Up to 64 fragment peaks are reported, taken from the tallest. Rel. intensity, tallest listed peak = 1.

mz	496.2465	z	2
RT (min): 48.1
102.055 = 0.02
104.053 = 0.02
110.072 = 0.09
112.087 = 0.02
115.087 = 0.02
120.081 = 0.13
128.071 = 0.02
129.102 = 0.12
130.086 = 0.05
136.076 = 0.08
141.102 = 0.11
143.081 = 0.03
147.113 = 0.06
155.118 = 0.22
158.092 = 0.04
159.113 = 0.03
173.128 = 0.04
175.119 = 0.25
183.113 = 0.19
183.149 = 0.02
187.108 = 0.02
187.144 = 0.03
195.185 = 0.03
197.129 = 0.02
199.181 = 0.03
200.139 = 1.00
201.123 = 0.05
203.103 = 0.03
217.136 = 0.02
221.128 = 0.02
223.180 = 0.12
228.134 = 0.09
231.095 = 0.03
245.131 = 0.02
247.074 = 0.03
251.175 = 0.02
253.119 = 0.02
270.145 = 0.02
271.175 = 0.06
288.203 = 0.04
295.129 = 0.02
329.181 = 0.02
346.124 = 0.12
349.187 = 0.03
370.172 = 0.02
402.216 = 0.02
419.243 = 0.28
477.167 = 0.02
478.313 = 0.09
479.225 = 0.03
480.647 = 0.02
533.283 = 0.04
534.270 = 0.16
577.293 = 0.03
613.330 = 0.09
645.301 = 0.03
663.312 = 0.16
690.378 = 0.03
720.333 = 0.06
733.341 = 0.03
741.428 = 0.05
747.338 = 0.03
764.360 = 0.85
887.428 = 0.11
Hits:
  NITEDMLR	99%
Modifications: none
Formula: C40H70N12O15S
Theoretical neutral mass: 990.4804 Da
Precursor error: -2.0 ppm
Intensity explained: 61%
Source protein: Caper, isoform A (Caper, Q9VM49)
Organism: Drosophila melanogaster
Peak identities: 175.12 = y1, 288.20 = y2, 419.24 = y3, 534.27 = y4, 663.31 = y5, 764.36 = y6, 228.13 = b2, 329.18 = b3, 158.09 = y1-NH3, 271.18 = y2-NH3, 402.22 = y3-NH3, 645.30 = y5-H2O, 747.34 = y6-NH3, 200.14 = a2, 203.10 = internal TE-CO, 217.14 = internal ML-CO, 231.10 = internal TE, 245.13 = internal ML, 247.07 = internal DM, 346.12 = internal TED, 477.17 = internal TEDM, 102.06 = E immonium, 104.05 = M immonium, 112.09 = R-NH3 immonium

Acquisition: The specimen is from Drosophila melanogaster. Proteins were digested with trypsin. The instrument in this experiment was Q Exactive; ions were fragmented by HCD.